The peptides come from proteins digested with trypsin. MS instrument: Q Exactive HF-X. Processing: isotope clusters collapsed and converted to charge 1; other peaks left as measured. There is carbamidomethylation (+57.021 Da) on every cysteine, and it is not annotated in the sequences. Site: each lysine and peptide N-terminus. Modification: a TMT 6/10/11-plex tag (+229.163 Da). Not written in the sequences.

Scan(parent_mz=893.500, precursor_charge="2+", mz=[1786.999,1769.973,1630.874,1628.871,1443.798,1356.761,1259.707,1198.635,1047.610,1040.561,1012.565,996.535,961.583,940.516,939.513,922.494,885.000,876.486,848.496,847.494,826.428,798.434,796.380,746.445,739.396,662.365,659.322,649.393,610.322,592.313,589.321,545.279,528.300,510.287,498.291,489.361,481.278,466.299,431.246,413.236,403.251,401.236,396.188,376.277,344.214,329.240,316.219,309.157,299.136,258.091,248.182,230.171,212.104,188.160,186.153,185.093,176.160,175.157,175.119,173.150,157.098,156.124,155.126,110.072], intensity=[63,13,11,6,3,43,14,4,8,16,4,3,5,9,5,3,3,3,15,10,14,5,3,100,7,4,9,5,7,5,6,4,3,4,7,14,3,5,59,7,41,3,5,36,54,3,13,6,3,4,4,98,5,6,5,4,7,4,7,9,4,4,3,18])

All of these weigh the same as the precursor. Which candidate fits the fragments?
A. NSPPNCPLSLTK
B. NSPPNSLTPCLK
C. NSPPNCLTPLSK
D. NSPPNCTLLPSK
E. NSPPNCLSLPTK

B, peptide NSPPNSLTPCLK. b and y ion matches: 6 for A, 13 for B, 6 for C, 6 for D and 6 for E.

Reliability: 99%
Assignments: y1 +K at 376.28, y2 +L at 489.36, y3 +C at 649.39, y4 +P at 746.45, y5 +T at 847.49, y7 +SL at 1047.61, b1 +N at 344.21, b2 +S at 431.25, b3 +P at 528.30, b5 +PN at 739.40, b6 +S at 826.43, b7 +L at 939.51, b8 +T at 1040.56, b2-H2O at 413.24, b3-H2O at 510.29, b7-NH3 at 922.49, a1 at 316.22, a2 at 403.25, a6 at 798.43, a8 at 1012.57, int(SP-CO) at 157.10, int(SP) at 185.09, int(PN) at 212.10, int(PC) at 258.09, int(PNS) at 299.14, int(PPN) at 309.16, int(SPPN) at 396.19, int(PPNSLT) at 610.32, whole tag at 230.17